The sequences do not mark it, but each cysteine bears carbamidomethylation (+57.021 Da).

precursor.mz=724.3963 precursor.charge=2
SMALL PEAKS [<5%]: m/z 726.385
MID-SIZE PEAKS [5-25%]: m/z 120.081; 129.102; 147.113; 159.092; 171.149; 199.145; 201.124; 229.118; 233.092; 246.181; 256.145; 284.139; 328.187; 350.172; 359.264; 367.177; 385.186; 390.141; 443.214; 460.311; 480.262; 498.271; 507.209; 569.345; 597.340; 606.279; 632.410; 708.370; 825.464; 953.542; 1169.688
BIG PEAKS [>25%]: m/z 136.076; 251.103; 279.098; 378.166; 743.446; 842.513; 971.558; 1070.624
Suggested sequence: YDVVEVPWTLVK
P(correct): 99%
Chemical formula: C70H106N14O19 | Calculated mass: 1446.7759 Da | Precursor error: +1.5 ppm | Share of listed intensity explained: 89% | Bond coverage: 9 of 11 | Order not shown by the fragments: Y1-D2, P7-W8
Fragment ions:
129.10,y1-H2O+
136.08,imm Y
147.11,y1+
159.09,imm W
171.15,int(VV-CO)
199.15,int(VV)
201.12,int(VE-CO)
229.12,int(VE)
246.18,y2+
251.10,a2+
256.15,int(PW-CO)
279.10,b2+
284.14,int(PW)
328.19,int(VVE)
350.17,a3+
359.26,y3+
367.18,int(PWT-H2O)
378.17,b3+
385.19,int(PWT)
443.21,int(DVVE)
460.31,y4+
498.27,int(PWTL)
597.34,int(PWTLV)
606.28,b5+
743.45,y6+
842.51,y7+
953.54,y8-H2O+
971.56,y8+
1070.62,y9+
1169.69,y10+

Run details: The specimen is from Verticillium dahliae JR2. Mycelium grown 72 h in potato dextrose medium; lysate GFP-Trap pull-down, glycine elution, chloroform-methanol precipitation, RapiGest, trypsin digestion, StageTip cleanup; nanoLC on PepMap C18 50 cm column, Q Exactive HF, HCD, label-free quantification. Proteins were cut into peptides with trypsin. Which instrument? Q Exactive HF. Fragment peaks have been charge-reduced to 1+ wherever their charge could be determined.